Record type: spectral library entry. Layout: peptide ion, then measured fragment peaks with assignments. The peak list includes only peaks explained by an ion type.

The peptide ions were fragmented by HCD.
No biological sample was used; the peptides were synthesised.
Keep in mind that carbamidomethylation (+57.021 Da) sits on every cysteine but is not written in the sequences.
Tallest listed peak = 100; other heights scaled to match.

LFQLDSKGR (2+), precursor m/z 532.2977
(675.378 100)[y6] (803.437 85)[y7] (233.165 80)[a2] (120.081 80)[Imm-F] (447.267 72)[y4]
(562.294 69)[y5] (393.710 48)[y7-NH3++] (393.217 37)[y7-H2O++] (786.413 32)[y7-NH3] (276.134 25)[internal FQ]
(261.159 21)[b2] (950.507 19)[y8] (475.756 16)[y8++] (785.427 15)[y7-H2O] (232.140 14)[y2]
(389.218 14)[b3] (175.119 13)[y1] (360.235 8)[y3] (224.138 8)[y4++] (402.222 7)[y7++]
(545.268 7)[y5-NH3] (430.242 6)[y4-NH3] (216.134 6)[internal SK] (658.352 5)[y6-NH3] (338.191 4)[y6++]
(657.365 4)[y6-H2O] (281.651 3)[y5++]
Match confidence: 99%

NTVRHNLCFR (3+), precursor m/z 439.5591
(482.218 100)[y3] (175.119 54)[y1] (322.188 52)[y2] (595.302 51)[y4] (551.291 49)[y8++]
(110.071 49)[Imm-H] (709.345 45)[y5] (846.403 36)[y6] (120.081 33)[Imm-F] (601.815 31)[y9++]
(493.243 28)[y7-NH3++] (501.756 24)[y7++] (465.192 24)[y3-NH3] (423.705 21)[y6++] (305.162 20)[y2-NH3]
(112.087 18)[Imm-R-NH3] (188.103 17)[a2] (471.269 17)[b4] (158.093 16)[y1-NH3] (608.327 15)[b5]
(692.317 15)[y5-NH3] (542.778 14)[y8-NH3++] (133.043 13)[Imm-C(cam)] (454.239 10)[b4-NH3]
Match confidence: 99%

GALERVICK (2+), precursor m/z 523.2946
(307.143 100)[y2] (129.102 94)[y1-H2O] (739.446 85)[b7] (711.451 79)[a7] (626.358 65)[b6]
(527.294 61)[b5] (147.113 56)[y1] (804.437 45)[y6] (130.086 44)[y1-NH3] (133.043 39)[Imm-C(cam)]
(459.266 34)[y7++] (598.369 34)[a6] (101.071 27)[a2] (289.133 24)[y2-H2O] (871.480 22)[a8]
(129.066 22)[b2] (675.398 19)[y5] (787.410 16)[y6-NH3] (899.476 16)[b8] (290.115 16)[y2-NH3]
(494.783 14)[y8++] (786.425 11)[y6-H2O]
Match confidence: 99%

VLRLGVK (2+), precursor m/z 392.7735
(638.435 100)[b6] (610.440 62)[a6] (147.113 59)[y1] (129.102 41)[y1-H2O] (130.086 40)[y1-NH3]
(539.368 38)[b5] (685.472 38)[y6] (572.388 29)[y5] (185.165 19)[a2] (343.239 12)[y6++]
(369.261 10)[b3] (384.264 10)[parent-NH3++] (668.448 9)[y6-NH3] (383.769 9)[parent-H2O++] (555.365 8)[y5-NH3]
(416.286 6)[y4] (246.181 5)[y2] (213.160 5)[b2] (303.203 4)[y3] (270.187 4)[b5++]
(482.343 3)[b4] (511.374 3)[a5] (522.343 2)[b5-NH3] (454.351 1)[a4]
Match confidence: 99%

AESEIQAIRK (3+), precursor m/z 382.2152
(472.780 100)[y8++] (173.092 95)[a2] (129.102 90)[y1-H2O] (615.395 79)[y5] (487.338 68)[y4]
(217.082 60)[internal ES] (364.745 39)[y6++] (728.480 39)[y6] (201.087 39)[b2] (528.295 29)[y9-H2O++]
(189.087 29)[internal ES-CO] (147.113 24)[y1] (537.304 21)[y9++] (416.299 20)[y3] (429.262 19)[y7++]
(130.087 16)[y1-NH3] (303.213 14)[y2] (244.167 13)[y4++] (598.372 11)[y5-NH3] (242.151 10)[internal IQ]
(420.260 10)[y7-H2O++]
Match confidence: 99%